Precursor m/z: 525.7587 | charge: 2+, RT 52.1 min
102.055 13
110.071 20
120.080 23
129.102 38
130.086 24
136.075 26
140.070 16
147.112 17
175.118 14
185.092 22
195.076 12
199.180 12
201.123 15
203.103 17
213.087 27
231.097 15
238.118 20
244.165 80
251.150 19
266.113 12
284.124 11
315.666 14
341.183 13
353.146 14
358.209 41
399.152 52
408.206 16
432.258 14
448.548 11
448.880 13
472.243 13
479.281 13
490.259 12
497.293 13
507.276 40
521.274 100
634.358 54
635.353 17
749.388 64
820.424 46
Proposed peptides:
1. ETADIYNPK (prob. 99%)
Intensity explained: 63%; Stretches of unproven order: E1-T2
Matched peaks: a1 (102.06) | y1-H2O (129.10) | y1-NH3 (130.09) | imm(Y) (136.08) | y1 (147.11) | a2 (203.10) | b2-H2O (213.09) | b2 (231.10) | y2 (244.17) | b3-H2O (284.12) | y3-NH3 (341.18) | y3 (358.21) | b4-H2O (399.15) | y4 (521.27) | y5 (634.36) | y6 (749.39) | y7 (820.42)

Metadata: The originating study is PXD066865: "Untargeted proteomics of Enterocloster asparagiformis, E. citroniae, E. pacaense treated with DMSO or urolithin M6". The digesting enzyme was trypsin. Data acquired on Orbitrap Fusion.